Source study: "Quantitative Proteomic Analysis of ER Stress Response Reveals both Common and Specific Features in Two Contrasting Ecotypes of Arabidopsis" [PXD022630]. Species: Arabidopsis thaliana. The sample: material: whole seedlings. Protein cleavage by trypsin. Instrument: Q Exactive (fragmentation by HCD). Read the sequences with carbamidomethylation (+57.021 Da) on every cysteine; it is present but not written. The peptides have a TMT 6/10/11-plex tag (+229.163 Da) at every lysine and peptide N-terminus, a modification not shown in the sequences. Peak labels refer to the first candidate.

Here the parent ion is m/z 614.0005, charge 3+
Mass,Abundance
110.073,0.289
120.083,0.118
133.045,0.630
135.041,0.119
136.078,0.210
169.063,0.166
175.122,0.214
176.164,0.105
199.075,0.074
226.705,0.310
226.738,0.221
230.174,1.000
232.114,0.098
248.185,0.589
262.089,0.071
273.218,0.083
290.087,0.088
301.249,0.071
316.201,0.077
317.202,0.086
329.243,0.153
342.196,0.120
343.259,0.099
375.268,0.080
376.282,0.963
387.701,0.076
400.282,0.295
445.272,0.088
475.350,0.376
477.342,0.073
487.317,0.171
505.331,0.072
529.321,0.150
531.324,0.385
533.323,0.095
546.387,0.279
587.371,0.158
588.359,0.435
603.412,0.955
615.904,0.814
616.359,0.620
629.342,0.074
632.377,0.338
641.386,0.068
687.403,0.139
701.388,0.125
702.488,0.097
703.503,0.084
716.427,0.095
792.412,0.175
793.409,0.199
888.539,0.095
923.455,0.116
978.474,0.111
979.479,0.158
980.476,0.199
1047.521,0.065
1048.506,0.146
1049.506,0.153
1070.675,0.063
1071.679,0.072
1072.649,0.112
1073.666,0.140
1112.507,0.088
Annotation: y(1) at 376.282 | y(2) at 475.350 | y(3) at 546.387 | y(4) at 603.412 | y(5) at 702.488 | b(1) at 329.243 | b(2) at 400.282 | b(3) at 531.324 | b(4) at 632.377 | b(5) at 792.412 | b(7) at 978.474 | a(1) at 301.249 | imm. C(cam) at 133.045 | cleaved tag at 230.174
Best candidate: VAMTCEGCVGAVK (secure, 99%)
Molecular formula: C71[13C]8H136N18[15N]2O23S3
Theoretical neutral mass: 1838.9458 Da
Precursor error: +18.4 ppm
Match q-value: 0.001
Protein: Copper transport protein ATX1 (ATX1, Q94BT9)
Species: Arabidopsis thaliana
Observed mass: 1838.980 Da
Order taken from the database: E6-G7